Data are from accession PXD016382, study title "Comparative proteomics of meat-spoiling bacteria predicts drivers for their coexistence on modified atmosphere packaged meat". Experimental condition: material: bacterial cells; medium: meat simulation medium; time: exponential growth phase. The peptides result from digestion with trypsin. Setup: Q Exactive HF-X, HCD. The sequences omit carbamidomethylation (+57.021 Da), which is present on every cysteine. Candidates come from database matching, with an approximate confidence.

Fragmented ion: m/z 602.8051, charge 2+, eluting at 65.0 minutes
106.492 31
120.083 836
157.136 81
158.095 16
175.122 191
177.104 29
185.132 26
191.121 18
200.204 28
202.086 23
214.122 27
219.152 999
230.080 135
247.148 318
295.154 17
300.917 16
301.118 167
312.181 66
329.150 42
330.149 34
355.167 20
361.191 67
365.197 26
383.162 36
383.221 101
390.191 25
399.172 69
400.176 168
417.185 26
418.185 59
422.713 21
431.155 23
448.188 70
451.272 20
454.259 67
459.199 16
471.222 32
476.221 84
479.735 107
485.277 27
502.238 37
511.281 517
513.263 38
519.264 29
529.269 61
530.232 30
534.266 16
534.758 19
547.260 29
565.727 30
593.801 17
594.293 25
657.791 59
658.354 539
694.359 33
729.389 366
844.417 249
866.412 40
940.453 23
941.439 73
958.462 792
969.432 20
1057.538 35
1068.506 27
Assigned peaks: {"a2": 219.152, "F immonium": 120.083, "y9": 958.462, "y6": 658.354, "y5": 511.281, "y7": 729.389, "b2": 247.148, "y8": 844.417, "y1": 175.122, "internal NDA": 301.118, "internal ND": 230.080, "y9^2+": 479.735, "y3": 383.221, "b4": 476.221, "y9-NH3": 941.439, "internal NDAF": 448.188, "y4": 454.259, "b3": 361.191, "y2": 312.181, "y10^2+": 529.269, "internal VND": 329.150, "y10": 1057.538, "y9-NH3^2+": 471.222, "b5-NH3": 530.232, "a5": 519.264, "b5": 547.260, "internal VN": 214.122, "y7^2+": 365.197, "precursor-NH3^2+": 594.293, "internal ND-CO": 202.086, "y9-H2O": 940.453, "y8^2+": 422.713, "precursor-H2O^2+": 593.801, "y2-NH3": 295.154, "y1-NH3": 158.095}
Possible peptides:
#1 FVNDAFGAAHR, 99%
Elemental formula: C54H77N17O15 | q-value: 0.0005 | Cleavage: one end was not made by the enzyme